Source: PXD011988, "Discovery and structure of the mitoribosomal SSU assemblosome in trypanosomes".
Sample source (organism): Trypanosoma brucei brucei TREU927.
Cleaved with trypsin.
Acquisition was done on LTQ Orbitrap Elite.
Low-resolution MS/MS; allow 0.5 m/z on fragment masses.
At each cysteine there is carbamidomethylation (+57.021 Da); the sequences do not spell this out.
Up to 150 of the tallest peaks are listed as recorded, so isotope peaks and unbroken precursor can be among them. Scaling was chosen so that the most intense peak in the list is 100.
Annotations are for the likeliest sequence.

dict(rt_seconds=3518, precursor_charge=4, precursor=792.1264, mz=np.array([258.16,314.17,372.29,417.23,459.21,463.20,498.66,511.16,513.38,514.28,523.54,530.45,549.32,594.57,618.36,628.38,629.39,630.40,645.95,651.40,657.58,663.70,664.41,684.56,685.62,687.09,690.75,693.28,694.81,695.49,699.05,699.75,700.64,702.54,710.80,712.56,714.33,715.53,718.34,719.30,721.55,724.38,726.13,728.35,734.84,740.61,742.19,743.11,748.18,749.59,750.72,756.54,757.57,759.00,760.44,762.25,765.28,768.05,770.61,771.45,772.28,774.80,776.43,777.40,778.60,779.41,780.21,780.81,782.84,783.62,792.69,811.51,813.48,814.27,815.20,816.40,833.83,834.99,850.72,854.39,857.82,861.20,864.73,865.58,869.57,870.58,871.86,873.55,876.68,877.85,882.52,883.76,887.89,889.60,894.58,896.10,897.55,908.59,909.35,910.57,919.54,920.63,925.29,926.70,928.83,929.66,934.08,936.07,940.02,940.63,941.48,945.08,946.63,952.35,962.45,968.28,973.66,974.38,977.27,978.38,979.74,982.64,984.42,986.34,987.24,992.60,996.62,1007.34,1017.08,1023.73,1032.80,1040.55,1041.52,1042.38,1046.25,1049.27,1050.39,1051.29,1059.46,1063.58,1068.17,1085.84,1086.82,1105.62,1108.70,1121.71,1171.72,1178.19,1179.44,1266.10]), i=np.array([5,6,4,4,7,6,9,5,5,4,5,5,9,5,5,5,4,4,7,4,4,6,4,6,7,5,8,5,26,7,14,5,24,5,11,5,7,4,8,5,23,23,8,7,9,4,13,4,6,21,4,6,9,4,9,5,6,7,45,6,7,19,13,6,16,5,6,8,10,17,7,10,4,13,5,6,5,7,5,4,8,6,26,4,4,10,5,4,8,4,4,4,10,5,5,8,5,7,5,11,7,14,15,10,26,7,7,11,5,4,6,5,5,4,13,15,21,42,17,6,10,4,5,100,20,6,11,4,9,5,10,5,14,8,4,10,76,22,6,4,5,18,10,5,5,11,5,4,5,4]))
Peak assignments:
372.29 → y3
549.32 → b5
700.64 → y18+++
724.38 → y19+++
749.59 → y13++
770.61 → b14++
814.27 → y14++
864.73 → y15++
925.29 → b8
928.83 → y16++
973.66 → y26+++
986.34 → y17++
1050.39 → y18++ or b10-NH3
1085.84 → y19++
Sequence: SCTAEDFNAAQDQTELQFALSHITDPKK
Assignment confidence: high, 90%
Alternative assignments: none found
Chemical formula: C135H209N37O49S | Calculated monoisotopic mass: 3164.4721 Da | Intensity explained: 29% | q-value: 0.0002 | Taxon: Trypanosoma brucei | Neutral mass: 3164.476 Da | Stretches of unproven order: S1-C2, T3-E5, D6-N8, L16-D25, P26-K28